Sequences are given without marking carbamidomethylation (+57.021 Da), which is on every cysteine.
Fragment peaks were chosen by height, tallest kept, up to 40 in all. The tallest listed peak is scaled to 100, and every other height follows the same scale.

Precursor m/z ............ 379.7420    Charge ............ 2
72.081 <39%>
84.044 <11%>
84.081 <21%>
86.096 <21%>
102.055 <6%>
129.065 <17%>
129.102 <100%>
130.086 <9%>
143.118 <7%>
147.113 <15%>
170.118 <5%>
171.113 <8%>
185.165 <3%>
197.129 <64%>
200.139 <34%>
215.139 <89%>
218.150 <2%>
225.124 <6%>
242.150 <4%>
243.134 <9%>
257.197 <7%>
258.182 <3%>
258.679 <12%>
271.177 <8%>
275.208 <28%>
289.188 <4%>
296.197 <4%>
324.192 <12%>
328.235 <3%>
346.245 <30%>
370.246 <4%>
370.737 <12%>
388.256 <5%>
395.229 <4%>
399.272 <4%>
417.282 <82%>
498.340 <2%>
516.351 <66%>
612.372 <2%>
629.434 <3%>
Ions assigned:
72.081	V immonium
84.044	E-H2O immonium
84.081	K-NH3 immonium
86.096	L/I immonium
102.055	a1
129.102	y1-H2O
130.086	y1-NH3
143.118	int(VA-CO)
147.113	y1
171.113	int(VA)
200.139	int(AK)
215.139	a2
225.124	b2-H2O
242.150	int(VAA)
243.134	b2
257.197	y2-H2O
258.182	y2-NH3
258.679	y5²⁺
271.177	int(AAK)
275.208	y2
324.192	b3-H2O
328.235	y3-H2O
346.245	y3
370.246	int(VAAK)
370.737	parent-H2O²⁺
395.229	b4-H2O
399.272	y4-H2O
417.282	y4
516.351	y5
612.372	b6
629.434	y6
Top hit: EIVAAKK (99%)
PTMs: none
Chemical formula: C34H63N9O10
Precursor mass error: -0.5 ppm
Matched intensity: 86%
Bond coverage: 6 of 6
Residues the ladder does not order: none

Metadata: Taxonomy: Lathyrus oleraceus. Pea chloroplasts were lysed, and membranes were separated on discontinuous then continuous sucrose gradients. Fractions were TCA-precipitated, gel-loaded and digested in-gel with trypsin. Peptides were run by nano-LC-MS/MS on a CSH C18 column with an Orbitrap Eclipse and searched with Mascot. Conditions of this sample: material: chloroplast membrane fraction; extract: sucrose gradient membrane fraction, in-gel tryptic digest. Cleavage enzyme: trypsin. Note that the instrument was Orbitrap Eclipse.